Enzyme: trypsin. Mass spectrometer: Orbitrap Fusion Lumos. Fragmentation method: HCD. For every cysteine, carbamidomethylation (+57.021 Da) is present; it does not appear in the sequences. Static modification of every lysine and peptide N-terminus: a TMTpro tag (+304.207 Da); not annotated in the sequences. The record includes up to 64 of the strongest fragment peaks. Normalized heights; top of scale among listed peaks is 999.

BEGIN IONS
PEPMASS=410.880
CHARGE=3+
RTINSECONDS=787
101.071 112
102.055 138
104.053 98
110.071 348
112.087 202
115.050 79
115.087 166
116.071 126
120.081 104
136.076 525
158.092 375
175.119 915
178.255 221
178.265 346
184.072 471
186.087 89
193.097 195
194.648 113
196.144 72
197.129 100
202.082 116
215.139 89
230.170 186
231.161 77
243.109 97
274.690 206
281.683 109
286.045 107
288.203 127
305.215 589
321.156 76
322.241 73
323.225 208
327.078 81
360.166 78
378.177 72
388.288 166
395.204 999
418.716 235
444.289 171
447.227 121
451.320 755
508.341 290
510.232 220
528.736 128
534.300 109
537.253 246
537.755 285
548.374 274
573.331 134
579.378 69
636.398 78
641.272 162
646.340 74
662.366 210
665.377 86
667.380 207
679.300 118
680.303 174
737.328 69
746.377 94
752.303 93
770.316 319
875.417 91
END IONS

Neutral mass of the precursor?
Subtract 1.00728 from the m/z and multiply the result by 3: 1229.618 Da.

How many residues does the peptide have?
Peptide length = 7 residues.

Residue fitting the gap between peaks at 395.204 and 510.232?
A gap of 115.028 fits aspartate (D), residue mass 115.027.

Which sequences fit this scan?
REMDGYR, very strong

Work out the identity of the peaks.
y1 (175.119), y3 (395.204), y4 (510.232), y5 (641.272), y6 (770.316), b1++ (231.161), b4++ (418.716), b5++ (447.227), y1-NH3 (158.092), y2-NH3 (321.156), y3-NH3 (378.177), y6-H2O (752.303), b2-NH3 (573.331), immonium E (102.055), immonium M (104.053), immonium R-NH3 (112.087), immonium Y (136.076), intact tag (305.215)

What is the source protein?
UDP-glucose:glycoprotein glucosyltransferase 1 (Uggt1, Q6P5E4), residues 1390 to 1396.

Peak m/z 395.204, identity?
At m/z 395.204: y3, corresponding to the last 3 residues (GYR), charge 1+.

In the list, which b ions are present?
b1, b4 and b5.

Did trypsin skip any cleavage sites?
Count: 1. Location: after R1.